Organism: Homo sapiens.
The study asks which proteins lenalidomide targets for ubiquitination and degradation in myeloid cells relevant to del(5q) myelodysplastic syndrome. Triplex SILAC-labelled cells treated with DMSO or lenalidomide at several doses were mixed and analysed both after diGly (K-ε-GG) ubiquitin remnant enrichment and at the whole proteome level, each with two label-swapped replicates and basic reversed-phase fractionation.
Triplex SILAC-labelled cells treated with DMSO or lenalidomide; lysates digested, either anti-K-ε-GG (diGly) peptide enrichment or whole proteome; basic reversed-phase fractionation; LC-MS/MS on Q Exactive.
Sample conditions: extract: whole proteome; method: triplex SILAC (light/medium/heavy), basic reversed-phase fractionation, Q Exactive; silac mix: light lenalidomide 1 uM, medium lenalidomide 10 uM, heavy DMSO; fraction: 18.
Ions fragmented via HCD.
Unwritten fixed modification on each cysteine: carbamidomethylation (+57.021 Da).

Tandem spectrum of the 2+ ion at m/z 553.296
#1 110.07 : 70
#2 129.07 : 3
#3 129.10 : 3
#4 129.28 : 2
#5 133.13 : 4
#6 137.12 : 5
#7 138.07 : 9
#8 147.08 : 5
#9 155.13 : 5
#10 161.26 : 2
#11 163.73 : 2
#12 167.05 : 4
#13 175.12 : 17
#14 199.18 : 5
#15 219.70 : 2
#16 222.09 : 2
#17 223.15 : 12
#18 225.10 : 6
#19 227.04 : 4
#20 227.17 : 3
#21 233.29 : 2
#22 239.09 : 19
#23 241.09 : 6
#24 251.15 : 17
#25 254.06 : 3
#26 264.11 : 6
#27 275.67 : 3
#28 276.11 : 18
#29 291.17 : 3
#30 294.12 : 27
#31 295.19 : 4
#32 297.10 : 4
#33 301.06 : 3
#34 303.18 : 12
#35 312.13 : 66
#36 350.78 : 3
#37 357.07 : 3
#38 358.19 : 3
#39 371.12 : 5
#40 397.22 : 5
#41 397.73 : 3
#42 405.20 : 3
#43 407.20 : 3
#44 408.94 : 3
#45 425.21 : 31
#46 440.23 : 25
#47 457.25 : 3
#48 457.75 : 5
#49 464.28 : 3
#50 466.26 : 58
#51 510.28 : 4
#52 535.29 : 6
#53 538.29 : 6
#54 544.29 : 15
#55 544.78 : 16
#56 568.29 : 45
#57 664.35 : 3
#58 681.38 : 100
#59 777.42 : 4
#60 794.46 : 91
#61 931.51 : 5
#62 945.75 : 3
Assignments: y1 +R 175.12, y2 +Q 303.18, y3 +H 440.23, y4 +Q 568.29, y5 +L 681.38, y6 +L 794.46, y6 2+ 397.73, y7 2+ +H 466.26, b3 +SSH 312.13, b4 +L 425.21, b5 +L 538.29, y5-NH3 664.35, y6-NH3 777.42, y7-NH3 2+ 457.75, b3-H2O 294.12, b4-H2O 407.20, a2 147.08, a4 397.22, parent-H2O 2+ 544.29, parent-NH3 2+ 544.78, LL-CO internal 199.18, HL-CO internal 223.15, SH internal 225.10, LL internal 227.17, HL internal 251.15, imm H 110.07
Assignment: SSHLLQHQR
Assignment confidence: 65%
Could also be: SSHLIQHQR, probability 30%
The sequence fits with Ile and with Leu.
Observed mass: 1104.577 Da